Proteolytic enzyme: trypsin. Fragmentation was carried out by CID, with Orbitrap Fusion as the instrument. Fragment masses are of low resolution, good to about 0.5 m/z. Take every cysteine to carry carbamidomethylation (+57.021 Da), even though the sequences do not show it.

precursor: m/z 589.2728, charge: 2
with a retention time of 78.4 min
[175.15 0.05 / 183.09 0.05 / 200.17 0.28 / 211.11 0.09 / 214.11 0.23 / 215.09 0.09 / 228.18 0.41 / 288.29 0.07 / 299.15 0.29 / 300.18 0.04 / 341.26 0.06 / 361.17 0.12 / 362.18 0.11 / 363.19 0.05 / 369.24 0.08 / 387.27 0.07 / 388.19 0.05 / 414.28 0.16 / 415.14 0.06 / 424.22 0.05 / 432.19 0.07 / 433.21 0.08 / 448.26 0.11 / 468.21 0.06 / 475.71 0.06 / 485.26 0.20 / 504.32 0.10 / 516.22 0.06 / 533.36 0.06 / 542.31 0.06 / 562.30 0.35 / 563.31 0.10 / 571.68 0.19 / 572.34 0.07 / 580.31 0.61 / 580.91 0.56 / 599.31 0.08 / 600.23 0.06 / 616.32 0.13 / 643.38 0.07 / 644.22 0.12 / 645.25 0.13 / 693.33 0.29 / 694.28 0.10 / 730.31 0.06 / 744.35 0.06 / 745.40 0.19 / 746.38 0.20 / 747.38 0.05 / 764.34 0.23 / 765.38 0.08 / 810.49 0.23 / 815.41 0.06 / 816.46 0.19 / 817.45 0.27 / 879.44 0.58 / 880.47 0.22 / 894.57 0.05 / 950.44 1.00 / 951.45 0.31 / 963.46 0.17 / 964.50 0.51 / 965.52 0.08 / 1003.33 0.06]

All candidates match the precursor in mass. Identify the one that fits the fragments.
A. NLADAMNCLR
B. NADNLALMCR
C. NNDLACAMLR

(A)

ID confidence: confident
Annotation:
175.15  y1
200.17  a2
211.11  b2-NH3
228.18  b2
288.29  y2
299.15  b3
414.28  b4
415.14  b4 isotope
448.26  y3
468.21  b5-NH3
475.71  y8++
485.26  b5
562.30  y4
563.31  y4 isotope
580.31  precursor-H2O++
599.31  b6-NH3
616.32  b6
693.33  y5
694.28  y5 isotope
730.31  b7
746.38  y6-H2O
764.34  y6
765.38  y6 isotope
879.44  y7
880.47  y7 isotope
950.44  y8
951.45  y8 isotope
1003.33  b9